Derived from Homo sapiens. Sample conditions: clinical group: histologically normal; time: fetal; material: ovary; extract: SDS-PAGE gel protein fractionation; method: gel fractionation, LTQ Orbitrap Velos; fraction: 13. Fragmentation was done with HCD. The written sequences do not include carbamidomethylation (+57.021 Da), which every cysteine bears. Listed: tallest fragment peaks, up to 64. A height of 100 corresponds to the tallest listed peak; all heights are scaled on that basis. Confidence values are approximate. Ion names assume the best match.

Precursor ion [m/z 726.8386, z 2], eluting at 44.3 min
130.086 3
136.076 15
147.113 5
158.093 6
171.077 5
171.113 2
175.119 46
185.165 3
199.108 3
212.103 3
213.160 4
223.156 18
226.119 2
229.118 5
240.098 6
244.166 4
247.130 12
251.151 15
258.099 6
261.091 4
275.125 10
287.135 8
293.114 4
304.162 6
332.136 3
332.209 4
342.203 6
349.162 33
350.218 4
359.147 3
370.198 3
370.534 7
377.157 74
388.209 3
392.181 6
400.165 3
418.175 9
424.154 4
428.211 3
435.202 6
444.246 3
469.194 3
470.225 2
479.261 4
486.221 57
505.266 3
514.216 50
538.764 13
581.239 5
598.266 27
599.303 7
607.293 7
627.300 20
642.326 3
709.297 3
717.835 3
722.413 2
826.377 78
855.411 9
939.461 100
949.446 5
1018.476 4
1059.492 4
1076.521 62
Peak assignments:
y1 +R 175.119
y2 +E 304.162
y3 +M 435.202
y4 +Y 598.266
y6 +VE 826.377
y7 +L 939.461
y8 +H 1076.521
y8 2+ 538.764
y9 2+ +H 607.293
b2 +[-17.0265]-QQ 240.098
b3 +H 377.157
b4 +H 514.216
b5 +L 627.300
b7 +VE 855.411
b7 2+ 428.211
b8 +Y 1018.476
y1-NH3 158.093
y2-NH3 287.135
y3-NH3 418.175
y4-NH3 581.239
y5-H2O 709.297
y8-NH3 1059.492
b3-H2O 359.147
a2 212.103
a3 349.162
a4 486.221
a5 599.303
precursor-H2O 2+ 717.835
internal LV-CO 185.165
internal LV 213.160
internal HL-CO 223.156
internal VE 229.118
internal HH-CO 247.130
internal HL 251.151
internal ME 261.091
internal HH 275.125
internal EY 293.114
internal LVE 342.203
internal HLV 350.218
internal HHL 388.209
internal VEY 392.181
internal EYM 424.154
internal HLVE 479.261
internal LVEY 505.266
immonium Y 136.076
Candidates:
1. [-17.0265]-QQHHLVEYMER: almost certain, 99%
Modified residues: cyclisation to pyroglutamate on the N-terminus; Precursor mass error: +0.7 ppm; Cleavages seen: 8 of 10; From protein: Olfactomedin-like protein 3 (OLFML3, Q9NRN5); Position in protein: 22-32; Measured neutral mass: 1451.663 Da